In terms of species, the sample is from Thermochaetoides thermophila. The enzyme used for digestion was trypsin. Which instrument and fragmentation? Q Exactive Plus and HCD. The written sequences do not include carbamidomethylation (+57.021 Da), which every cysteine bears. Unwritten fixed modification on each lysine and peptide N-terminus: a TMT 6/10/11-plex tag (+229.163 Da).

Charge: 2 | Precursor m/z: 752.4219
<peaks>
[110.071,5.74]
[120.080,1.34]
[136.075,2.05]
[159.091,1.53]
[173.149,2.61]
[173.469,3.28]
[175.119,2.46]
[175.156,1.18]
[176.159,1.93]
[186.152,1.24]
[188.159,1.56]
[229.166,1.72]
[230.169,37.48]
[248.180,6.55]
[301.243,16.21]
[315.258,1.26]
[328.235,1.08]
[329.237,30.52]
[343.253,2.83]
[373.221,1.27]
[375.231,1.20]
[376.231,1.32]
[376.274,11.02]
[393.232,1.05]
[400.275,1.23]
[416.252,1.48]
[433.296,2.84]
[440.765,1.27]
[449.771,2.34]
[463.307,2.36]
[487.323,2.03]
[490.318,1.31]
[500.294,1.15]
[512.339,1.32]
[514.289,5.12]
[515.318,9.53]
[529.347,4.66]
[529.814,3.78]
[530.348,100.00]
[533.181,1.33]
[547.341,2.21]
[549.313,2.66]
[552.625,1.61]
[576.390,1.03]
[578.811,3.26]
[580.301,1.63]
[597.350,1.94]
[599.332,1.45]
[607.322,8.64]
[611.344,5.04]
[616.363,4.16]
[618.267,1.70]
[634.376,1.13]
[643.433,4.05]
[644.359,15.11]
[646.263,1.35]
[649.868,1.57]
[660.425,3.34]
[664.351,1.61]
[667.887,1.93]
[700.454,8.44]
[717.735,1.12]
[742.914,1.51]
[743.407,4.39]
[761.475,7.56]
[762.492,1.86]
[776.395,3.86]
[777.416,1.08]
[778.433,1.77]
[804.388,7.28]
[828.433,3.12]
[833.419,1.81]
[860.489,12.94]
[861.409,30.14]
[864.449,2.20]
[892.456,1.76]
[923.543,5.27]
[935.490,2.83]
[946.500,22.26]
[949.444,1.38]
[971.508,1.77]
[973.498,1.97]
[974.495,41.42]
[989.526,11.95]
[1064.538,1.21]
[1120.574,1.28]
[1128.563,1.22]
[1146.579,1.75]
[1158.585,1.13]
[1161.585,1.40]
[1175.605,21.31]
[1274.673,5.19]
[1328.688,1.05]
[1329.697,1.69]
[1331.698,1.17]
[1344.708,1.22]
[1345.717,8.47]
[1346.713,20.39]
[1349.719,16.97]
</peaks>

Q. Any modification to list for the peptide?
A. No, none to report.

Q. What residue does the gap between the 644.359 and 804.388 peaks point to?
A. Taking the difference yields 160.029, in agreement with cysteine (C) with carbamidomethylation, residue mass 160.031.

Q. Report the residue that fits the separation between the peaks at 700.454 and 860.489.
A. That is a gap of 160.035, so it matches cysteine (C) with carbamidomethylation (residue mass 160.031).

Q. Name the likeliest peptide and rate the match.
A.
* VWECGIPGK, firm, 99%

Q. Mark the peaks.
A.
| m/z | ion |
|---|---|
| 159.091 | W immonium |
| 230.169 | cleaved tag |
| 301.243 | a1+ |
| 329.237 | b1+ |
| 376.274 | y1+ |
| 433.296 | y2+ |
| 487.323 | a2+ |
| 512.339 | y3-H2O+ |
| 515.318 | b2+ |
| 530.348 | y3+ |
| 533.181 | int WECG |
| 616.363 | a3+ |
| 643.433 | y4+ |
| 644.359 | b3+ |
| 700.454 | y5+ |
| 776.395 | a4+ |
| 804.388 | b4+ |
| 833.419 | a5+ |
| 860.489 | y6+ |
| 861.409 | b5+ |
| 946.500 | a6+ |
| 971.508 | y7-H2O+ |
| 974.495 | b6+ |
| 989.526 | y7+ |
| 1128.563 | b8+ |
| 1158.585 | y8-NH3+ |
| 1175.605 | y8+ |

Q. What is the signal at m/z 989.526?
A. m/z: 989.526 | Ion: y7+ | Description: the last 7 residues (ECGIPGK), charge 1+

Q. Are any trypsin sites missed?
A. No missed sites.

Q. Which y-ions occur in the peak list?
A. y1, y2, y3, y4, y5, y6, y7 and y8.

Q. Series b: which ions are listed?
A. b1, b2, b3, b4, b5, b6 and b8.